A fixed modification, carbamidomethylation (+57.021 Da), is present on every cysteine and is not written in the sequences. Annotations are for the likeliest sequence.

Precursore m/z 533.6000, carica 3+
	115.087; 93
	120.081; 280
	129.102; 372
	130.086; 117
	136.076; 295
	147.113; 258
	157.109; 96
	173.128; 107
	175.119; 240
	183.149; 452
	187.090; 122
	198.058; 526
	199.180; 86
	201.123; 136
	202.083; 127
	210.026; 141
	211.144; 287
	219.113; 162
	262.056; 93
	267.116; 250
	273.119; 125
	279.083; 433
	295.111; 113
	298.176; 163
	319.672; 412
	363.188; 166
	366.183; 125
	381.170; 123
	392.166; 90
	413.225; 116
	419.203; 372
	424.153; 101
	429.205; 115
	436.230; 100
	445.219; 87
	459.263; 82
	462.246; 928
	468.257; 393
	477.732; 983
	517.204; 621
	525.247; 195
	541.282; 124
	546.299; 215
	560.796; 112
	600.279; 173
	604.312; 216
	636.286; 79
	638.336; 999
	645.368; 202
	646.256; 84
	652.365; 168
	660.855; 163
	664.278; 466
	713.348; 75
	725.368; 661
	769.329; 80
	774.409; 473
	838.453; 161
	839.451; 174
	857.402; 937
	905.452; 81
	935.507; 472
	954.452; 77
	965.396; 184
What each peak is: 175.119 y1, 413.225 y3, 541.282 y4, 638.336 y5, 319.672 y5 2+, 725.368 y6, 363.188 y6 2+, 838.453 y7, 935.507 y8, 468.257 y8 2+, 560.796 y11 2+, 604.312 y12 2+, 660.855 y13 2+, 279.083 b2, 392.166 b3, 664.278 b7, 157.109 y1-H2O, 600.279 b7-CH4SO, 636.286 a7, 202.083 int(SGG), 273.119 int(SGGA), 298.176 int(PLS), 839.451 y7 isotope
Hits:
#1 MM(ox)LSGGAPLSPQTHR, 0.60
#2 M(ox)MLSGGAPLSPQTHR, 0.40
Positional isomers that this scan does not fully resolve.
Protein's organism: Homo sapiens

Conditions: The origin of the sample is Homo sapiens. Sample conditions: material: glioblastoma cell line cells. Tandem mass spectra were obtained by HCD.